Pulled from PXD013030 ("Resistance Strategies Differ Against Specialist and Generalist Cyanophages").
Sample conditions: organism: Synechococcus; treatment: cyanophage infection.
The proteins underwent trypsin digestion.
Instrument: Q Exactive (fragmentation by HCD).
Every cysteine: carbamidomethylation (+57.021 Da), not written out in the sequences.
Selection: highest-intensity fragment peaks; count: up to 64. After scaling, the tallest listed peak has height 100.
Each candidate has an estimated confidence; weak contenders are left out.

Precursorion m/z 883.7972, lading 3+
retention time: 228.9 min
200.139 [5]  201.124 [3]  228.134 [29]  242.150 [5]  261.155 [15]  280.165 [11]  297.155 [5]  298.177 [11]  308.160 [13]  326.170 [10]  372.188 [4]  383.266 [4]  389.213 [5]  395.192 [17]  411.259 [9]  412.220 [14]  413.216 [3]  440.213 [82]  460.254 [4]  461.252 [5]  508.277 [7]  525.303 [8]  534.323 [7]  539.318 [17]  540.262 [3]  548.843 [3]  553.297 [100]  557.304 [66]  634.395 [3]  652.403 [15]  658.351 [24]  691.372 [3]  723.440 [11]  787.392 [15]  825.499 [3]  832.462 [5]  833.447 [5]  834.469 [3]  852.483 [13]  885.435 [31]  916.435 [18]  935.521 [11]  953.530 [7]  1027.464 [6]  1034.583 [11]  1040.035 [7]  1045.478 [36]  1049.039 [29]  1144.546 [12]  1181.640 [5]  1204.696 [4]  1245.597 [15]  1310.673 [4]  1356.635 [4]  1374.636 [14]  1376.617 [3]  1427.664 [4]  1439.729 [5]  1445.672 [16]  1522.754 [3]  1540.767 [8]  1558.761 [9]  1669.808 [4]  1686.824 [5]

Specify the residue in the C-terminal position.
K, lysine.

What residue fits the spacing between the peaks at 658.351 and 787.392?
The distance between the peaks is 129.041, which fits the residue mass of glutamate (E), 129.043.

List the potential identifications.
* [Gln->pyro-Glu]-QTLNLPSLLQLAETVEEETPAQNK 90%

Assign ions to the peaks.
m/z 200.14: int(LN-28)
m/z 201.12: int(SL)
m/z 228.13: int(LN)
m/z 242.15: int(LQ)
m/z 261.16: y2
m/z 297.16: int(PAQ)
m/z 298.18: a3
m/z 308.16: b3-18
m/z 326.17: b3
m/z 372.19: y3-17
m/z 389.21: y3
m/z 411.26: int(LPSL)
m/z 412.22: a4
m/z 440.21: b4
m/z 460.25: y4
m/z 525.30: a5
m/z 539.32: int(PSLLQ)
m/z 553.30: b5
m/z 557.30: y5
m/z 652.40: int(PSLLQL)
m/z 658.35: y6
m/z 787.39: y7
m/z 832.46: b8-18
m/z 916.44: y8
m/z 1027.46: y9-18
m/z 1040.04: y19-18^2
m/z 1045.48: y9
m/z 1049.04: y19^2
m/z 1144.55: y10
m/z 1204.70: b11
m/z 1245.60: y11
m/z 1356.64: y12-18
m/z 1374.64: y12
m/z 1427.66: y13-18
m/z 1445.67: y13
m/z 1558.76: y14
m/z 1686.82: y15

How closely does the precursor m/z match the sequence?
The m/z should be 883.7921 in theory, so the error is +5.8 ppm.

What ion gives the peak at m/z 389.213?
m/z 389.213 corresponds to y3, i.e. the last 3 residues (QNK), charge 1+.